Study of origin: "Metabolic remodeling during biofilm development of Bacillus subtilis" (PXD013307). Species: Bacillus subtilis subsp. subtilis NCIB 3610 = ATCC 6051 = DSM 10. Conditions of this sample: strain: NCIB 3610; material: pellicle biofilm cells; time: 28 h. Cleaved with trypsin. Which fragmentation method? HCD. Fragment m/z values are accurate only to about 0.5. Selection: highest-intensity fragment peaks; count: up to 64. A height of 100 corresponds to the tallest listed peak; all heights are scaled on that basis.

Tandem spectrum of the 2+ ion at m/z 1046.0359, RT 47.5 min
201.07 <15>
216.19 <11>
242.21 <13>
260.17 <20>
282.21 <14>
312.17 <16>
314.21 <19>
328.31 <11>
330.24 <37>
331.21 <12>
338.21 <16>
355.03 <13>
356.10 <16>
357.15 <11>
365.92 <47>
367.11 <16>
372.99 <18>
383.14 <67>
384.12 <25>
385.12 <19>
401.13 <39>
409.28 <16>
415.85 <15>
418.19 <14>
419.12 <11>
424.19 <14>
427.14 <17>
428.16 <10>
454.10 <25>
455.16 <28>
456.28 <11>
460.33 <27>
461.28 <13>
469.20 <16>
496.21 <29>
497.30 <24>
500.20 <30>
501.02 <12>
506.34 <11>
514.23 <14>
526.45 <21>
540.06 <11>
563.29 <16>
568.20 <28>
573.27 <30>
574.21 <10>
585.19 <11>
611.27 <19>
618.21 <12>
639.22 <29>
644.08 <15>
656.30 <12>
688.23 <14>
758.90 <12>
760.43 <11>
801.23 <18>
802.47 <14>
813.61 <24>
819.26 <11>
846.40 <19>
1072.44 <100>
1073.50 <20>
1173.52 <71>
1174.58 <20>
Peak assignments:
y10 1072.44
y11 1173.52
b5-H2O 383.14
b5 401.13
b4 330.24
y5 573.27
b8-NH3 639.22
b6-H2O 496.21
b7-NH3 568.20
y4 460.33
y2 260.17
y11 iso1 1174.58
y10 iso1 1073.50
y8 846.40
b4-H2O 312.17
a3 201.07
y6 688.23
b6 514.23
y2-H2O 242.21
b8 656.30
y3 331.21
b9 819.26
b7 585.19
y5 iso1 574.21
Best hit: GGNTAIAAYVTPESADIEALK
Confidence: very high
Modified residues: none
Error: +2.0 ppm
Bond coverage: 14 of 20
Organism: Bacillus subtilis
Observed mass: 2090.057 Da
Residues whose order the peaks leave open: G1-T4, P12-E13, S14-A15, L20-K21